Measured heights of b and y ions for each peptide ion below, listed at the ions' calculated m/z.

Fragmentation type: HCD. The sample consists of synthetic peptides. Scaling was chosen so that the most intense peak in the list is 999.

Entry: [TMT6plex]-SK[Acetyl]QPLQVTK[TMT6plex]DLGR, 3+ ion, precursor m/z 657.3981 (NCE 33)
175.12: 130 y1+
232.14: 30 y2+
308.19: 110 b3++
317.20: 50 b1+
345.22: 769 y3+
356.71: 70 b4++
413.26: 20 b5++
459.78: 40 y6++
460.25: 60 y4+
487.31: 90 b2+
509.32: 30 y7++
615.37: 450 b3+
678.41: 240 y10++
742.44: 30 y11++
755.97: 60 b9++
813.48: 999 b10++
825.50: 90 b5+
827.50: 80 y12++
870.03: 40 b11++
898.54: 200 b12++
918.56: 50 y6+
953.56: 40 b6+
1017.63: 40 y7+
1145.68: 40 y8+
1355.82: 40 y10+

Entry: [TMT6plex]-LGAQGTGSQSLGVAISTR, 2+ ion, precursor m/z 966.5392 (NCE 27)
175.12: 562 y1+
276.17: 125 y2+
343.25: 999 b1+
363.20: 375 y3+
400.28: 312 b2+
471.31: 624 b3+
476.28: 187 y4+
547.32: 312 y5+
599.37: 624 b4+
656.39: 187 b5+
703.41: 312 y7+
757.44: 250 b6+
816.49: 125 y8+
901.49: 187 b8+
903.53: 125 y9+
1029.55: 250 b9+
1175.64: 125 y12+
1229.67: 187 b11+
1276.69: 125 y13+
1286.69: 125 b12+
1333.71: 437 y14+
1385.76: 250 b13+
1456.80: 125 b14+
1461.77: 125 y15+
1569.88: 125 b15+
1589.82: 312 y17+

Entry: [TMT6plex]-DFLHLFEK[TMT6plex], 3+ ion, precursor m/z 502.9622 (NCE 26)
326.70: 20 y3++
345.20: 60 b1+
371.71: 999 b4++
376.28: 130 y1+
383.24: 40 y4++
428.25: 420 b5++
451.77: 70 y5++
492.27: 30 b2+
501.78: 110 b6++
505.32: 350 y2+
566.31: 70 b7++
581.84: 50 y7++
605.35: 330 b3+
652.39: 699 y3+
742.41: 180 b4+
765.47: 240 y4+

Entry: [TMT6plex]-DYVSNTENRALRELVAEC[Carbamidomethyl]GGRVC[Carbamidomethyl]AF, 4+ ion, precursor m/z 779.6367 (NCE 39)
166.09: 519 y1+
237.12: 140 y2+
345.20: 999 b1+
397.15: 120 y3+
508.26: 849 b2+
550.29: 140 b12+++
593.31: 220 b13+++
607.33: 669 b3+
631.00: 90 b14+++
654.82: 110 b9++
655.34: 110 y17+++
664.02: 160 b15+++
687.70: 160 b16+++
690.34: 140 b10++
693.35: 320 y18+++
694.36: 350 b4+
709.35: 120 y6+
730.72: 170 b17+++
736.37: 150 y19+++
766.37: 430 y7+
803.07: 140 b19+++
808.40: 340 b5+
812.39: 80 y14++
822.07: 190 b20+++
904.45: 140 y16++
924.45: 330 y24+++
926.40: 559 y8+
1038.49: 200 b7+
1039.52: 120 y18++
1055.44: 370 y9+
1126.48: 420 y10+
1225.55: 210 y11+
1232.61: 100 b20++
1338.63: 130 y12+
1467.67: 70 y13+

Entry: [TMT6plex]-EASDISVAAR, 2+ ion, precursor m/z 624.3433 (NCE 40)
175.12: 719 y1+
317.19: 80 y3+
359.21: 340 b1+
430.25: 140 b2+
503.29: 90 y5+
616.38: 849 y6+
632.31: 999 b4+
745.39: 300 b5+
818.44: 130 y8+
832.42: 679 b6+
889.47: 340 y9+
931.49: 120 b7+
1002.53: 150 b8+

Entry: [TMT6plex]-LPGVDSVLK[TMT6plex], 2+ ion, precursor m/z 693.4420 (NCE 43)
343.25: 999 b1+
376.28: 569 y1+
440.31: 30 b2+
489.36: 490 y2+
497.33: 70 b3+
522.32: 40 y8++
588.43: 100 y3+
596.40: 40 b4+
675.46: 360 y4+
711.42: 120 b5+
790.49: 140 y5+
798.46: 80 b6+
897.52: 40 b7+
946.58: 80 y7+
1010.61: 20 b8+
1043.63: 410 y8+

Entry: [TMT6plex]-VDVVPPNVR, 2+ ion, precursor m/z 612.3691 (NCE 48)
175.12: 340 y1+
274.19: 70 y2+
329.24: 110 b1+
388.23: 20 y3+
444.27: 999 b2+
485.28: 70 y4+
543.33: 519 b3+
582.34: 280 y5+
642.40: 300 b4+
681.40: 30 y6+
780.47: 120 y7+
895.50: 30 y8+

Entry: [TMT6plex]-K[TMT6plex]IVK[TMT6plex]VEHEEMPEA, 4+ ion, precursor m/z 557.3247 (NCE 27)
219.10: 20 y2+
316.15: 340 y3+
447.19: 30 y4+
462.32: 20 b6+++
508.01: 70 b7+++
551.02: 130 b8+++
594.04: 949 b9+++
637.72: 999 b10+++
692.98: 20 b6++
713.08: 70 b12+++
890.55: 20 b9++

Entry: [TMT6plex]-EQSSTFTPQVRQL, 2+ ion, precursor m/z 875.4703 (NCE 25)
359.21: 559 b1+
416.26: 130 y3+
487.27: 400 b2+
515.33: 90 y4+
574.30: 260 b3+
661.34: 230 b4+
696.37: 150 y12++
740.44: 669 y6+
745.89: 829 b11++
762.38: 220 b5+
809.92: 609 b12++
841.49: 300 y7+
909.45: 380 b6+
988.56: 290 y8+
1010.50: 999 b7+
1089.61: 140 y9+
1176.64: 290 y10+
1235.61: 240 b9+
1263.67: 310 y11+
1334.68: 200 b10+
1391.73: 390 y12+

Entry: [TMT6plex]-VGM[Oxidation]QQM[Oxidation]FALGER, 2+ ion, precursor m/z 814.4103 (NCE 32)
175.12: 999 y1+
304.16: 50 y2+
329.24: 999 b1+
361.18: 225 y3+
386.26: 275 b2+
474.27: 150 y4+
533.30: 125 b3+
545.30: 200 y5+
661.35: 100 b4+
692.37: 225 y6+
789.41: 150 b5+
839.41: 50 y7+
936.45: 75 b6+
967.47: 75 y8+
1083.52: 50 b7+
1095.53: 75 y9+
1154.55: 75 b8+
1267.64: 50 b9+
1299.58: 75 y11+
1324.66: 50 b10+
1453.70: 25 b11+

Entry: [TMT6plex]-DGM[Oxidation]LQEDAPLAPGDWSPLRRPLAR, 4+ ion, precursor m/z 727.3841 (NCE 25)
417.92: 83 y10+++
507.62: 42 y13+++
549.25: 291 b3+
601.34: 541 y16+++
625.02: 125 y17+++
626.38: 83 y10++
662.34: 291 b4+
706.38: 125 y19+++
712.40: 83 y12++
760.93: 458 y13++
790.40: 166 b5+
796.44: 166 y14++
852.99: 125 y15++
901.51: 999 y16++
937.03: 125 y17++
994.54: 125 y18++
1034.47: 166 b7+
1059.07: 125 y19++
1105.50: 416 b8+

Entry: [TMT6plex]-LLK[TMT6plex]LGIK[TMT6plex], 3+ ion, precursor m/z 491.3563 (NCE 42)
343.25: 390 b1+
376.28: 440 y1+
407.30: 230 b3++
456.34: 190 b2+
463.84: 90 b4++
489.36: 100 y2+
492.35: 190 b5++
508.87: 150 y5++
546.38: 380 y3+
548.90: 80 b6++
565.41: 260 y6++
659.47: 999 y4+
813.60: 30 b3+
983.70: 20 b5+

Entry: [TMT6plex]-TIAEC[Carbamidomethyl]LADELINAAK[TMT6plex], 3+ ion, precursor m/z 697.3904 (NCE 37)
376.28: 490 y1+
444.30: 110 b2+
447.31: 779 y2+
515.34: 160 b3+
518.35: 440 y3+
632.39: 999 y4+
644.38: 320 b4+
745.48: 370 y5+
804.41: 699 b5+
858.56: 60 y6+
917.50: 320 b6+
988.53: 310 b7+
1102.63: 30 y8+
1103.56: 260 b8+
1173.67: 20 y9+
1232.60: 440 b9+
1345.69: 130 b10+